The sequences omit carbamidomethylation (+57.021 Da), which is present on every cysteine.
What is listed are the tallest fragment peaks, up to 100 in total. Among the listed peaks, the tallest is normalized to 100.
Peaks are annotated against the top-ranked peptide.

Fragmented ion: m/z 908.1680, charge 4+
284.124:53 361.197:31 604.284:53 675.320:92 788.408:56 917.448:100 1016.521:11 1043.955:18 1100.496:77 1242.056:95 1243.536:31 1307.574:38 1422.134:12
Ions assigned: 917.448: y(7), 1242.056: b(21)++, 675.320: y(5), 1100.496: b(18)++, 788.408: y(6), 284.124: internal PAD, 604.284: y(4), 1307.574: b(22)++, 361.197: y(2), 1043.955: b(17)++, 1016.521: y(8)
Rank 1: AIYWNDDDKGTTYREEEIPADMVELANEWR
How sure: 90%
Mods: none
Share of listed intensity explained: 93%
Backbone bonds with an ion: 9 of 29
Protein's organism: Pseudomonas putida
Order taken from the database: A1-E17, P19-D21, N27-E28, W29-R30

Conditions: Sample from Pseudomonas putida KT2440. Recorded for this sample: strain: PaW85 (KT2440 isogenic); material: whole cells; genotype: truA deletion; medium: M9 glucose + casamino acids; time: mid-log phase. Enzymatic digestion was performed using trypsin. Which instrument? LTQ Orbitrap XL.